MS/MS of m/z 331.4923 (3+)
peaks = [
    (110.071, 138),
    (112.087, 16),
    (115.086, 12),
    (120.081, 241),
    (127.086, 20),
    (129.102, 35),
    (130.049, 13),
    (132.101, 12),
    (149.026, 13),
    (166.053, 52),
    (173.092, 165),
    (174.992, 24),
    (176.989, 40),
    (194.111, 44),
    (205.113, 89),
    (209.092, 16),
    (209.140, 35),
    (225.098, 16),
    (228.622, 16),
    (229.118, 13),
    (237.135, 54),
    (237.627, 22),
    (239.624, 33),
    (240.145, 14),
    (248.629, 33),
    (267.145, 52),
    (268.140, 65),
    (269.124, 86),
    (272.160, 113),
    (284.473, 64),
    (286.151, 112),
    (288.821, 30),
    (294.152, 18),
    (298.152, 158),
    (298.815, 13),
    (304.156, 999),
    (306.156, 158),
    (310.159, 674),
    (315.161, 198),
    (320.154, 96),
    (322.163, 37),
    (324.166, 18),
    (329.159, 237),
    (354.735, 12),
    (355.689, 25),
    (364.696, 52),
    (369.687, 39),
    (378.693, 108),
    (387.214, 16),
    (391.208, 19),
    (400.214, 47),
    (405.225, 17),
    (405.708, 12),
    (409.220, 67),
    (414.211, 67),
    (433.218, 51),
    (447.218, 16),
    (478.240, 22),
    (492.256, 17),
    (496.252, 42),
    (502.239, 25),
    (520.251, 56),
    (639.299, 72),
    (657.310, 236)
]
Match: ERFSHVAM[Oxidation]
Probability: 99%
Mass error: +0.5 ppm; Explained intensity: 56%; Bond coverage: 6 of 7; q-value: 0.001; Protein match: CCR4-NOT transcription complex subunit 9 (CNOT9, Q92600); Species: Homo sapiens; Order not fixed by the main ion series: E1-R2
Ions assigned:
- 166.053: y1 +M[Oxidation]
- 286.151: b2 +ER
- 433.218: b3 +F
- 520.251: b4 +S
- 657.310: b5 +H
- 329.159: b5++
- 378.693: b6++ +V
- 414.211: b7++ +A
- 173.092: y2-CH4SO
- 272.160: y3-CH4SO
- 409.220: y4-CH4SO
- 496.252: y5-CH4SO
- 268.140: b2-H2O
- 269.124: b2-NH3
- 502.239: b4-H2O
- 639.299: b5-H2O
- 320.154: b5-H2O++
- 369.687: b6-H2O++
- 405.225: a3
- 492.256: a4
- 310.159: parent-CH4SO+++
- 306.156: internal SHV-H2O
- 324.166: internal SHV
- 391.208: internal RFS
- 110.071: immonium H
- 112.087: immonium R-NH3
- 120.081: immonium F

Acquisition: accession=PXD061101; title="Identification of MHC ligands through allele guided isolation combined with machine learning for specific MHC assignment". Sample source (organism): Homo sapiens. The study tests how the acetonitrile concentration used to elute MHC class I ligands from C18 cartridges changes which ligands are recovered, including modified peptides and allele-specific ligands. Immunoprecipitated MHC eluates from one cell line lysate were split and eluted with 5%, 20%, 35%, 50% acetonitrile or a sequential mix. The data also support a new MHC class I ligand prediction algorithm. Sample conditions: strain: LP-1; material: cell line MHC class I immunopeptides; extract: sequential acetonitrile elution (mix). Was there a digestion step? No, the peptides were measured without protease treatment. MS instrument: Q Exactive | fragmentation: HCD.